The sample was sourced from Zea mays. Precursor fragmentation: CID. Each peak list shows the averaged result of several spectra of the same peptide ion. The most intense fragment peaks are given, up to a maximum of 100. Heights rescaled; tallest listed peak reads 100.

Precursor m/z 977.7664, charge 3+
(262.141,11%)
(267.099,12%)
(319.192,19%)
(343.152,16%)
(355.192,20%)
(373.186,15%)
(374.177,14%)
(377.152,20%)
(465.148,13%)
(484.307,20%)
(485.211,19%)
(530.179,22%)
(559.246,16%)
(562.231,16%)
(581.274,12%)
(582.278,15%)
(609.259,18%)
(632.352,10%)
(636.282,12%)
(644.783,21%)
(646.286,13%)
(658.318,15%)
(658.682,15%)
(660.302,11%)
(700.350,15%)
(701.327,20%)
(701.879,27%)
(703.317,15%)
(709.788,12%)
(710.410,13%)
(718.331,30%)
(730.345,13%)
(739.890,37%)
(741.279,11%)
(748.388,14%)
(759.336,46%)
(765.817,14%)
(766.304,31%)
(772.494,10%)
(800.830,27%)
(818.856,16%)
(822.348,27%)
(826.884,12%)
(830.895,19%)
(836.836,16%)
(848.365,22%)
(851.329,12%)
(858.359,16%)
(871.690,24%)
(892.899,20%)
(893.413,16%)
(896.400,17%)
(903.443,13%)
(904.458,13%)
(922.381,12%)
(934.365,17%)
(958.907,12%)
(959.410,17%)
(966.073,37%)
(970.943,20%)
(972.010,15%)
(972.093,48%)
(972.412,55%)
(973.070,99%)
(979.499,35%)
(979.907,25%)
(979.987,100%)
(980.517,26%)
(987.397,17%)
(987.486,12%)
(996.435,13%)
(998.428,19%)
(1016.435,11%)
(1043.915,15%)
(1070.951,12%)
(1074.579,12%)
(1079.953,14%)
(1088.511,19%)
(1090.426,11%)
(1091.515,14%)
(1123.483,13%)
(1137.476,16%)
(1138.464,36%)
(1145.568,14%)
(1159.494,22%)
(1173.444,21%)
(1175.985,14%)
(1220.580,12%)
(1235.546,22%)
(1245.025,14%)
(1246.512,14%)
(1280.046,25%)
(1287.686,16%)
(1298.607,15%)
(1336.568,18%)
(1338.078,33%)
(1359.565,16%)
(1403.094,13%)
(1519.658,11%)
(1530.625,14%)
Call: QMIADVDKDGSGAIDYEEFEHMMTAK - 99%
Modified residues: none
Share of listed intensity explained: 27%
Bonds covered: 13 of 25
Order taken from the database: Q1-M2, A4-D5, K8-D9, G10-G12, D15-E17, E18-E20, T24-K26
Ions assigned: 319.192 = y3 | 373.186 = b3 | 559.246 = b5 | 562.231 = y9^2 | 581.274 = y5 | 609.259 = b12^2 | 636.282 = b13-NH3^2 | 644.783 = b13^2 | 658.318 = b6 | 701.327 = b14^2 | 718.331 = y6 | 765.817 = y12^2 | 822.348 = y13^2 | 896.400 = b17-NH3^2 | 972.093 = prec-NH3^3 | 972.412 = prec-NH3^3 iso1 | 998.428 = b9-H2O | 1016.435 = b9 | 1070.951 = y19-H2O^2 | 1079.953 = y19^2 | 1123.483 = y9 | 1137.476 = y20^2 | 1175.985 = b21^2 | 1235.546 = y22-H2O^2 | 1280.046 = y23^2 | 1336.568 = y24^2 | 1530.625 = y12